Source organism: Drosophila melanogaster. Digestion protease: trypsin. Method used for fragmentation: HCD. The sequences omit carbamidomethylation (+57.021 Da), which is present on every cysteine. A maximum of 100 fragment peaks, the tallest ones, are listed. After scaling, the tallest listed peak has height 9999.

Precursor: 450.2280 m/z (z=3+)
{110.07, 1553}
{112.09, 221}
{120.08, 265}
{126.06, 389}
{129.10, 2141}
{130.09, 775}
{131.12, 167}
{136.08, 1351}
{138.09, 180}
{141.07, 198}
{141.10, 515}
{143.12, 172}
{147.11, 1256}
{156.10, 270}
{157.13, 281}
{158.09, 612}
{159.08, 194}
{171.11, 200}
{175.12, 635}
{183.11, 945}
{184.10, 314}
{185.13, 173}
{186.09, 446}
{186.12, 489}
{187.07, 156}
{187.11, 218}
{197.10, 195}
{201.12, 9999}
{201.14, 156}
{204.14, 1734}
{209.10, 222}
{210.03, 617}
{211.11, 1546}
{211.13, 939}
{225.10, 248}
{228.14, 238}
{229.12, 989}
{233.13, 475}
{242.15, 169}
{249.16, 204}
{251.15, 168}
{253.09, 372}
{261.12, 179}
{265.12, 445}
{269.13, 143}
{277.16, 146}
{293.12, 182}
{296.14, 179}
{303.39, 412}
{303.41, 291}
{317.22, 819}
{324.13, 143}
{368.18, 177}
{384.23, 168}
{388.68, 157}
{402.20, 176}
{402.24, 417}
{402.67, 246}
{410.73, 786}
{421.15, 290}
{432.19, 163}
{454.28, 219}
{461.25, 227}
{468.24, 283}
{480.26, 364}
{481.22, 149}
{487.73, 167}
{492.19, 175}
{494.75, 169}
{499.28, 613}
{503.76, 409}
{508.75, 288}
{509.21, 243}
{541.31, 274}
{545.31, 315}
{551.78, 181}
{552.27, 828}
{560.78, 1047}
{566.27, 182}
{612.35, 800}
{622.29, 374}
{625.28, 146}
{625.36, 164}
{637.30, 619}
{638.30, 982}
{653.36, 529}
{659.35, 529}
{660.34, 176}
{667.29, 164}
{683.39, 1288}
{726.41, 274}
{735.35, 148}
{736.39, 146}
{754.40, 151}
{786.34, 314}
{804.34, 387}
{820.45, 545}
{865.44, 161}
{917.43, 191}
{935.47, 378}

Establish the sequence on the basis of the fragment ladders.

Precursor m/z 450.2280, charge 3+, neutral mass 1347.662 Da.

y series, C-terminal residue first, counted from water plus a proton (19.018):
y1 147.11: +128.09 = K
y2 204.14: +57.03 = G
y3 317.22: +113.08 = L/I
y4 454.28: +137.06 = H
y5 541.31: +87.03 = S
y6 612.35: +71.04 = A
y7 683.39: +71.04 = A
y8 820.45: +137.06 = H
y9 935.47: +115.02 = D
From the last y ion up to MH+: 413.20 = a gap of unknown composition

These steps get as far as <413.20>DHAASHLGK, leaving the gaps open. L is written for L/I.

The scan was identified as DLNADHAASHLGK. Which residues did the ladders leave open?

Gap 413.20 -> DLNA (413.191)
Calculated mass 1347.653 Da; observed 1347.662 Da.

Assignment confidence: near certain
Fragment ions:
| m/z | ion |
|---|---|
| 110.07 | H immonium |
| 129.10 | y1-18 |
| 130.09 | y1-17 |
| 141.07 | int. AS-18 |
| 143.12 | int. LG-28 |
| 147.11 | y1 |
| 158.09 | int. NA-28 |
| 159.08 | int. AS |
| 171.11 | int. LG |
| 186.09 | int. NA |
| 186.12 | y2-18 |
| 187.07 | int. AD |
| 187.11 | y2-17 |
| 197.10 | int. SH-28 |
| 201.12 | a2 |
| 204.14 | y2 |
| 209.10 | int. HA |
| 225.10 | int. SH |
| 228.14 | int. LN |
| 229.12 | b2 |
| 251.15 | int. HL |
| 253.09 | int. DH |
| 296.14 | int. ASH |
| 317.22 | y3 |
| 324.13 | int. ADH |
| 410.73 | y8(2+) |
| 454.28 | y4 |
| 468.24 | y9(2+) |
| 494.75 | y10-18(2+) |
| 503.76 | y10(2+) |
| 541.31 | y5 |
| 551.78 | y11-18(2+) |
| 552.27 | y11-17(2+) |
| 560.78 | y11(2+) |
| 612.35 | y6 |
| 683.39 | y7 |
| 820.45 | y8 |
| 935.47 | y9 |